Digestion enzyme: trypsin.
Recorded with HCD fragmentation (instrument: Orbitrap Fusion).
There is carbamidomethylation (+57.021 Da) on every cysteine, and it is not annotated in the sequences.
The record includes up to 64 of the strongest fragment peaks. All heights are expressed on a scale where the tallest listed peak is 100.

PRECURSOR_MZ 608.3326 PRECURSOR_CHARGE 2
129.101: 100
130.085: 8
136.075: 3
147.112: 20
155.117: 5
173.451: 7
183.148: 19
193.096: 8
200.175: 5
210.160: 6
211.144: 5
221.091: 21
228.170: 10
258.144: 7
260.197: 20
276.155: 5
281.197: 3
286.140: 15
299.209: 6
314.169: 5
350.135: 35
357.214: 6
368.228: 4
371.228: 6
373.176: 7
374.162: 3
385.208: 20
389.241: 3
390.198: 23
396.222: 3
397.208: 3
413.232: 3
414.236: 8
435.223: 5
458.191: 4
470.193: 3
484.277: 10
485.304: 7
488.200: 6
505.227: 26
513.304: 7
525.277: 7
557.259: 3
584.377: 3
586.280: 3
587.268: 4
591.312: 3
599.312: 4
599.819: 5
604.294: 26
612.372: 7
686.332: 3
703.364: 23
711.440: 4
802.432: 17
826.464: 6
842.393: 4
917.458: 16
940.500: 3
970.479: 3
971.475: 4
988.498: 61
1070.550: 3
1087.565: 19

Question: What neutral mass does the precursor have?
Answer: It is 1214.651 Da, since (m/z − 1.00728) × 2 gives that value.

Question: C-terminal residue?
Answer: The residue is lysine (K).

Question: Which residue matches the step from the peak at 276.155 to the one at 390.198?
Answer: The match is asparagine (N): gap 114.043, residue mass 114.043.

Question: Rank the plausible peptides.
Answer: KVADVVVDNEK
Est. probability: 99%
Competing matches: n/a

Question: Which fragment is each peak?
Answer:
y1-H2O: 129.101
y1-NH3: 130.085
y1: 147.112
a2: 200.175
b2-H2O: 210.160
b2-NH3: 211.144
b2: 228.170
y2-H2O: 258.144
y2: 276.155
b3-H2O: 281.197
int(VAD): 286.140
b3: 299.209
int(DVV): 314.169
y3-NH3: 373.176
int(VADV): 385.208
y3: 390.198
b4-H2O: 396.222
b4-NH3: 397.208
b4: 414.236
int(VDNE): 458.191
y4-NH3: 488.200
y4: 505.227
b5: 513.304
a6: 584.377
y5-H2O: 586.280
y5-NH3: 587.268
precursor-NH3++: 599.819
y5: 604.294
b6: 612.372
y6-NH3: 686.332
y6: 703.364
b7: 711.440
y7: 802.432
b8: 826.464
y8: 917.458
b9: 940.500
y9-H2O: 970.479
y9-NH3: 971.475
y9: 988.498
y10-NH3: 1070.550
y10: 1087.565

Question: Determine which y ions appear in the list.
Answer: y1, y2, y3, y4, y5, y6, y7, y8, y9 and y10.

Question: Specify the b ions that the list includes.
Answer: b2, b3, b4, b5, b6, b7, b8 and b9.